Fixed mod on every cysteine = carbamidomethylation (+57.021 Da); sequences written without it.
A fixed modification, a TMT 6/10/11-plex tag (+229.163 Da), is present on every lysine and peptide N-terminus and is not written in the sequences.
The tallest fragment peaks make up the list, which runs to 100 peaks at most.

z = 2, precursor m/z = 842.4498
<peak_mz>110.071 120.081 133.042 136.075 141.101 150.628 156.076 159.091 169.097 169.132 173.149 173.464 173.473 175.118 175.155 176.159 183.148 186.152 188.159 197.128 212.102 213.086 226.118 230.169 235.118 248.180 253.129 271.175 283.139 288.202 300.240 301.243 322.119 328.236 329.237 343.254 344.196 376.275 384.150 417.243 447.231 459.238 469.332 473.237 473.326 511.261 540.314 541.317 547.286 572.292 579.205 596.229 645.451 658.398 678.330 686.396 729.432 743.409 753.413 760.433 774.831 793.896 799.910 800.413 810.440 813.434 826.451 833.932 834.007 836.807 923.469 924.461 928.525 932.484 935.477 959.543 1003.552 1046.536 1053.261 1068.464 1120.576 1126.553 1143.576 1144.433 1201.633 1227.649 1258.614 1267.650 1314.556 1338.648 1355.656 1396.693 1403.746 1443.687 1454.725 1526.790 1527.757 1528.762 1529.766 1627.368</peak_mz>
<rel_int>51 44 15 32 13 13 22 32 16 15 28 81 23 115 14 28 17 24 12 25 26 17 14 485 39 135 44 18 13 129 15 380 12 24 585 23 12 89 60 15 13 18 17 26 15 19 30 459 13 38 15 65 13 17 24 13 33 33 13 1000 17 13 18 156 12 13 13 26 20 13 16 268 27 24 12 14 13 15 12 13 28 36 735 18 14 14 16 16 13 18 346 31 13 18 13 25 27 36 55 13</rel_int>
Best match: VPDPNGDPVFEIR (prob. 99%)
Cleavages seen: 9 of 12
Protein: non-specific serine/threonine protein kinase (CTHT_0023350, G0S4S4)
Location: 131-143
Measured neutral mass: 1682.885 Da
Order not shown by the fragments: P4-N5, G6-D7, P8-V9
Explained peaks:
120.081  imm F
169.132  int PV-CO
175.118  y1
197.128  int PV
212.102  int PN
213.086  int PD
230.169  whole tag
271.175  y2-NH3
288.202  y2
301.243  a1
329.237  b1
344.196  int PVF
384.150  int DPNG
417.243  y3
473.237  int PVFE
541.317  b3
547.286  y4-NH3
572.292  y10^2
596.229  int PDPNGD
678.330  y12^2
743.409  y6-NH3
760.433  y6
833.932  p-NH3^2
924.461  b7
932.484  y8
1120.576  b9
1126.553  y10-NH3
1143.576  y10
1258.614  y11
1267.650  b10
1355.656  y12
1396.693  b11

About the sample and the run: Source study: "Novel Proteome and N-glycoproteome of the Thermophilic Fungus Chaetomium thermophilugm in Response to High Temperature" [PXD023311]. The sample was sourced from Thermochaetoides thermophila. The peptides result from digestion with trypsin. Instrument = Q Exactive Plus; fragmentation = HCD.